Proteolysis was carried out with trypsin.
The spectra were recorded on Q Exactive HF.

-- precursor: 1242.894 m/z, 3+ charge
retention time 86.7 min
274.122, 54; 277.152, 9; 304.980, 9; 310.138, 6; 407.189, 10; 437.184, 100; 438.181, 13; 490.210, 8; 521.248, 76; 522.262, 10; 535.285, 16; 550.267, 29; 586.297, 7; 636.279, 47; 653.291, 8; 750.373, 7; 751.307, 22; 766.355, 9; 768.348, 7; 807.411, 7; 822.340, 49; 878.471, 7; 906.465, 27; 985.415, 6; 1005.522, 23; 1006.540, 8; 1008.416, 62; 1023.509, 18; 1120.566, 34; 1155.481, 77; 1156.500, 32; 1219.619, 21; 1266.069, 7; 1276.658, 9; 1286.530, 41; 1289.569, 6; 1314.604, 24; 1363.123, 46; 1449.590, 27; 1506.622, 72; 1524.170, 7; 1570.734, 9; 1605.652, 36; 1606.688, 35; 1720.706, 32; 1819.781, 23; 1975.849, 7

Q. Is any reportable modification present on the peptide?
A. Yes; carbamidomethylation on C1 and carbamidomethylation on C30.

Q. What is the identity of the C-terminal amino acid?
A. Arginine (R).

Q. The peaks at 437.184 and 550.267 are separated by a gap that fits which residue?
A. The spacing of 113.083 matches leucine or isoleucine (L/I), whose residue mass is 113.084.

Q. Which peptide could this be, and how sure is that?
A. C(+57.02)LYLMSSFPPPDKSQGVVDVGYMFWADDSC(+57.02)VR (0.99)

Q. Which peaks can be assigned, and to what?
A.
y4 521.248
y5 636.279
y6 751.307
y7 822.340
y8 1008.416
y9 1155.481
y10 1286.530
y11 1449.590
y12 1506.622
y14 1720.706
y15 1819.781
y17 1975.849
y22^2 1266.069
y23^2 1314.604
y24^2 1363.123
b2 274.122
b3 437.184
b4 550.267
b6 768.348
int(LY) 277.152
int(PPD) 310.138
int(PPPD) 407.189
int(PPPDK) 535.285

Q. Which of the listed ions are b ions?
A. b2, b3, b4 and b6.

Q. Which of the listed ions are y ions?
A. y4, y5, y6, y7, y8, y9, y10, y11, y12, y14, y15, y17, y22, y23 and y24.